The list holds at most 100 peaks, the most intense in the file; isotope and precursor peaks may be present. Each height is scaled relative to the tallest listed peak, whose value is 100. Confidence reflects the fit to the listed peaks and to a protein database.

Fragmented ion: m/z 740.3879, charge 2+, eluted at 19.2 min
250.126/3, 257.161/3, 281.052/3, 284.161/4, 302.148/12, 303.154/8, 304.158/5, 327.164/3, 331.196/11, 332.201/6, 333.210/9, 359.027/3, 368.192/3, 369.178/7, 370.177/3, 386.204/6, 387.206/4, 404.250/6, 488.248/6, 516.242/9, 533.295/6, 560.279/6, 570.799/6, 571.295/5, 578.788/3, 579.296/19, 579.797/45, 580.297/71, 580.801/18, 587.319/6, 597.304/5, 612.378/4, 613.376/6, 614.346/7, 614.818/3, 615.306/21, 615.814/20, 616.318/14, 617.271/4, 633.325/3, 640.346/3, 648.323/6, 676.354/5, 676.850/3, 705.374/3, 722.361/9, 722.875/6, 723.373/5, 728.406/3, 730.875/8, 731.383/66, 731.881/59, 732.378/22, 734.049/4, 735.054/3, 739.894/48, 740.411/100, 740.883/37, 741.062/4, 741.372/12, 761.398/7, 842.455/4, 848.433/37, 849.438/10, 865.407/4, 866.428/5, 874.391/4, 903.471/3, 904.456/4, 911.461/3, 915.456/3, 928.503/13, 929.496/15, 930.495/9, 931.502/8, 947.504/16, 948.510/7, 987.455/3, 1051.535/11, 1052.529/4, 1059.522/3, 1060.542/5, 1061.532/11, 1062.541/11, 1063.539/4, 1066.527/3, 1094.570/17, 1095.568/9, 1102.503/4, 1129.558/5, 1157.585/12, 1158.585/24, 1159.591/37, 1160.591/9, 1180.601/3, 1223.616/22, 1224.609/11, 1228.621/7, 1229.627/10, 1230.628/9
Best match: QKEFVSLDEAVSK
P(correct): 99%
PTMs: none
Calculated mass: 1478.7617 Da
Precursor mass error: -0.3 ppm
Bonds covered: 10 of 12
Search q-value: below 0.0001
Order taken from the database: V11-K13
Peak annotations:
731.383,p-H2O++
731.881,p-H2O++ iso1
848.433,y8
732.378,p-H2O++ iso2
1223.616,y11
615.306,b5-NH3
1094.570,y10
947.504,y9
929.496,y9-H2O
1224.609,y11 iso1
1229.627,b11-H2O iso1
849.438,y8 iso1
333.210,y3
1095.568,y10 iso1
516.242,b4-NH3
930.495,y9-H2O iso1
1230.628,b11-H2O iso2
931.502,y9-H2O iso2
1228.621,b11-H2O
369.178,b3-NH3
761.398,y7
948.510,y9 iso1
386.204,b3
533.295,y5
404.250,y4
648.323,y6
676.354,y12++
1129.558,b10-H2O
387.206,b3 iso1
368.192,b3-H2O
257.161,b2
676.850,y12++ iso1
614.818,b11-H2O++

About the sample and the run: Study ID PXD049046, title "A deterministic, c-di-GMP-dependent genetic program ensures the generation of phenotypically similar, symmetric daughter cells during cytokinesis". organism=Myxococcus xanthus. Conditions of this sample: material: cells; treatment: biotin 100 µM and cephalexin 35 µg/ml; time: 4 h; medium: 1% CTT liquid medium; extract: streptavidin enrichment of biotinylated proteins, on-bead tryptic digest. The sample was digested using trypsin. Which instrument and fragmentation? Orbitrap Exploris 480 and HCD.